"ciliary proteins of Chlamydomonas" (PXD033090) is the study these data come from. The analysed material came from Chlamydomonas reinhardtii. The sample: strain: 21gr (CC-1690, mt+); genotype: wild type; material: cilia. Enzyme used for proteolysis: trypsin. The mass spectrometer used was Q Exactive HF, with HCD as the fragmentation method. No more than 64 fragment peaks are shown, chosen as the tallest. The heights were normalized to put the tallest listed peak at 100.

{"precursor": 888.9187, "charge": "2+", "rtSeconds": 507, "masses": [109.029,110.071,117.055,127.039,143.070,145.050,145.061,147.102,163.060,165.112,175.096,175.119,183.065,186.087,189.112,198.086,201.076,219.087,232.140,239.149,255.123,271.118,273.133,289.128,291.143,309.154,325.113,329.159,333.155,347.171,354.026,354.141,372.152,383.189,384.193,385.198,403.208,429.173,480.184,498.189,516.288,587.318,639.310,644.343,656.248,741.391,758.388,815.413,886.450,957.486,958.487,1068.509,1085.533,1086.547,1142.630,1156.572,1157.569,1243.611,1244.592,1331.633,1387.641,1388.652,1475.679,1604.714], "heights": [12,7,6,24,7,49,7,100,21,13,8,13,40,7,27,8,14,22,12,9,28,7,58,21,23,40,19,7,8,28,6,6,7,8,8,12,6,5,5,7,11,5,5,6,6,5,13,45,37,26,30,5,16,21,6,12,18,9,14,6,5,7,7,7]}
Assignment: GSASSGSSAQAAGGGGAGGGLGR [confident]
Intensity explained: 28%
Backbone bonds with an ion: 14 of 22
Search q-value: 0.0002
Protein's organism: Chlamydomonas reinhardtii
Neutral mass: 1775.823 Da
Labelled peaks: b2+ 145.061, y1+ 175.119, AGG internal 186.087, b3-H2O+ 198.086, y2+ 232.140, b5-H2O+ 372.152, b6-H2O+ 429.173, y6+ 516.288, y7+ 587.318, y8+ 644.343, y10+ 758.388, y11+ 815.413, y12+ 886.450, y13+ 957.486, y13+ iso1 958.487, y14-NH3+ 1068.509, y14+ 1085.533, y15+ 1156.572, y16+ 1243.611, y18+ 1387.641, y18+ iso1 1388.652